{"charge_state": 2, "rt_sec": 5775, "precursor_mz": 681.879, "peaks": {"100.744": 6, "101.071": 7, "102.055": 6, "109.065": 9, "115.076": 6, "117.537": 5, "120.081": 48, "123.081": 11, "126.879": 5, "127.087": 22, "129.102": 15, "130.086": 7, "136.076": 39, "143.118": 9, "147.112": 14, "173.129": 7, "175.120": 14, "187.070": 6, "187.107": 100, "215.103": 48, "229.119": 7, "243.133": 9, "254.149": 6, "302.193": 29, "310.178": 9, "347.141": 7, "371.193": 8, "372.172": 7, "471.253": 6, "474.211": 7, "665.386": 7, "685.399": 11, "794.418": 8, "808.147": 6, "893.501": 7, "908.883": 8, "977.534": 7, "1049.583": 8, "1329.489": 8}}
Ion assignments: {"147.112": "y1", "310.178": "y2", "665.386": "y5", "794.418": "y6", "893.501": "y7", "1049.583": "y9", "215.103": "b2", "371.193": "b4", "129.102": "y1-H2O", "130.086": "y1-NH3", "187.107": "a2", "229.119": "internal VE", "243.133": "internal EL", "102.055": "imm E", "136.076": "imm Y"}
Candidate: DVVGVVELELYK
Estimated probability: 99%
Calculated mass: 1361.7442 Da
Intensity explained: 53%
Protein: Argininosuccinate synthase (PTTT1_LOCUS7083, A0A8J9SPG7)
Protein positions: 346-357
Protein's organism: Phaeodactylum tricornutum
Measured neutral mass: 1361.743 Da
Stretches of unproven order: D1-V2, L8-L10

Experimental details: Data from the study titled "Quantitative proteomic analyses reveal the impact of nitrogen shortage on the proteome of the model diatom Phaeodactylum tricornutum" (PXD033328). Sample organism: Phaeodactylum tricornutum. The sample: strain: Pt1 CCMP2561; material: cells; time: 7 days. Protein digestion was performed with trypsin. The fragmentation method was HCD, and the measurements were made on Q Exactive HF.